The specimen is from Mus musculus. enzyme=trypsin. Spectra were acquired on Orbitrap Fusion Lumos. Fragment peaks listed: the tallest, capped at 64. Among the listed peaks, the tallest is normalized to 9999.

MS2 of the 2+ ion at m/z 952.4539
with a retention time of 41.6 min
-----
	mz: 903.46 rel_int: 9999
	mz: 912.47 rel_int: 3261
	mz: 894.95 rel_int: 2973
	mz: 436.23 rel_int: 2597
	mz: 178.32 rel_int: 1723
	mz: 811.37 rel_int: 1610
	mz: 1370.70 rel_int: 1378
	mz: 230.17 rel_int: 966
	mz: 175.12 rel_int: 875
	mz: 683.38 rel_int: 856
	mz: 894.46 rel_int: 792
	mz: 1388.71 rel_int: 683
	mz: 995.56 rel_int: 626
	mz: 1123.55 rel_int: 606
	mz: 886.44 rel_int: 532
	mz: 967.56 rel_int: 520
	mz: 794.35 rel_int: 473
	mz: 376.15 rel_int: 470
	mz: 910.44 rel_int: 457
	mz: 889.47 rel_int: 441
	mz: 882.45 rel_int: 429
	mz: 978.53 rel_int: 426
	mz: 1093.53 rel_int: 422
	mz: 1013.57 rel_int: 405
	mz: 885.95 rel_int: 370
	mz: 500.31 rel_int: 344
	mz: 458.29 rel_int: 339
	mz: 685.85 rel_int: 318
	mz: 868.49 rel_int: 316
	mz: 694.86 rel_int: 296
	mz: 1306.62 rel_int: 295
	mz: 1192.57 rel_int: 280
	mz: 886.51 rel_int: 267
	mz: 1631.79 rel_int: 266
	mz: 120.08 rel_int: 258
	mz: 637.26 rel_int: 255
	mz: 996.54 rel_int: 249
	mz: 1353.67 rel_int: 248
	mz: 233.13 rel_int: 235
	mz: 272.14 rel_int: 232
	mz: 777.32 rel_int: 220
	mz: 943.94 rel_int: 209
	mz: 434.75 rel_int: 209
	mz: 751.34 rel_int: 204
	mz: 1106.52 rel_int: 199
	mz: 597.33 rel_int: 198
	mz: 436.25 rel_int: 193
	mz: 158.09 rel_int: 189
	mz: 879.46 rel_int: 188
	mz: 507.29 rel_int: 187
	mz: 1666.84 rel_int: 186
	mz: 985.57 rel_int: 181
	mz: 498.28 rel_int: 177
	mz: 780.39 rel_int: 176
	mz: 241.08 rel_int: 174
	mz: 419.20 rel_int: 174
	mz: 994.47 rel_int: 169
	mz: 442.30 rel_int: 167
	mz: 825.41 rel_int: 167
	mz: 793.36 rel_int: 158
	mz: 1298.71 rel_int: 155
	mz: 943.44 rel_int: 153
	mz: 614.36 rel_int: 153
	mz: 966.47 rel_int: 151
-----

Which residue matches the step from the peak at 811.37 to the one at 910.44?
A residue mass of 99.07, that of valine (V), matches the observed gap of 99.07.

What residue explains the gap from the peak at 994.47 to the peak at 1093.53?
Gap of 99.06 observed, consistent with residue mass 99.07 for valine (V).

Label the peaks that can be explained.
Imm-F 120.08
y1-NH3 158.09
y1 175.12
cleaved tag 230.17
y2-NH3 272.14
PYD internal 376.15
y3-NH3 419.20
y3 436.23
b7-H3PO4++ 498.28
b2 500.31
b3-NH3 597.33
b3 614.36
y10-NH3++ 637.26
b4-H3PO4 683.38
b10-H3PO4++ 685.85
y6-H2O 793.36
y6-NH3 794.35
y6 811.37
p-H3PO4++ 903.46
y7 910.44
p-H2O++ 943.44
p-NH3++ 943.94
a6 966.47
b6 994.47
b7-H3PO4 995.56
b7 1093.53
y9-NH3 1106.52
y9 1123.55
y10-H3PO4 1192.57
y11-H3PO4 1306.62
b10-H3PO4 1370.70

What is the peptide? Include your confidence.
[TMT6plex]-NRNS[Phospho]NVVPYDFNR - near certain, 99%

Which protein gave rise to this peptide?
Receptor-type tyrosine-protein phosphatase C (Ptprc, P06800), residues 961 to 973 (other genes whose proteins hold it: 1).

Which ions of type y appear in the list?
y1, y3, y6, y7 and y9.

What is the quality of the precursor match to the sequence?
The m/z should be 952.4543 in theory, so the error is -0.4 ppm.